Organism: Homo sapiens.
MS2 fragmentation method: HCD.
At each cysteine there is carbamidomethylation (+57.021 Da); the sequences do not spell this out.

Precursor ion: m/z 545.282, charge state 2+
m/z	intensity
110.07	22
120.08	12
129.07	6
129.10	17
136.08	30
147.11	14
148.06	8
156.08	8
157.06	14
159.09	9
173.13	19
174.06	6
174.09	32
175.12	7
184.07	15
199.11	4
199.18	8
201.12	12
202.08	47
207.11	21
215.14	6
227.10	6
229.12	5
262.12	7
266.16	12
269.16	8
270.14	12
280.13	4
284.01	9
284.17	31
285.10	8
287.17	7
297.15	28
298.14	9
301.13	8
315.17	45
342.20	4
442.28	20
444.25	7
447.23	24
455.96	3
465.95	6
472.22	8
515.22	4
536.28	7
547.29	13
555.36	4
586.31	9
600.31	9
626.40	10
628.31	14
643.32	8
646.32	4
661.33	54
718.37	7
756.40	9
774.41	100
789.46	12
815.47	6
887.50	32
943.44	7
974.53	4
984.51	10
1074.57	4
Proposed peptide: NSIIDVYHK picked at isotope +1 (0.90)
Modified residues: none; Bonds covered: 7 of 8; Observed mass: 1088.549 Da (M+1 peak); Order not shown by the fragments: D5-V6
Fragment matches: 110.07 [imm(H)]; 129.10 [y1-H2O]; 136.08 [imm(Y)]; 147.11 [y1]; 173.13 [int SI-CO]; 174.09 [a2]; 184.07 [b2-H2O]; 201.12 [int SI]; 202.08 [b2]; 229.12 [int ID]; 266.16 [y2-H2O]; 284.17 [y2]; 287.17 [a3]; 297.15 [b3-H2O]; 298.14 [b3-NH3]; 301.13 [int YH]; 315.17 [b3]; 342.20 [int IID]; 444.25 [y7²⁺]; 447.23 [y3]; 515.22 [int DVYH]; 536.28 [parent-NH3²⁺]; 643.32 [y5-H2O]; 661.33 [y5]; 756.40 [y6-H2O]; 774.41 [y6]; 887.50 [y7]; 974.53 [y8]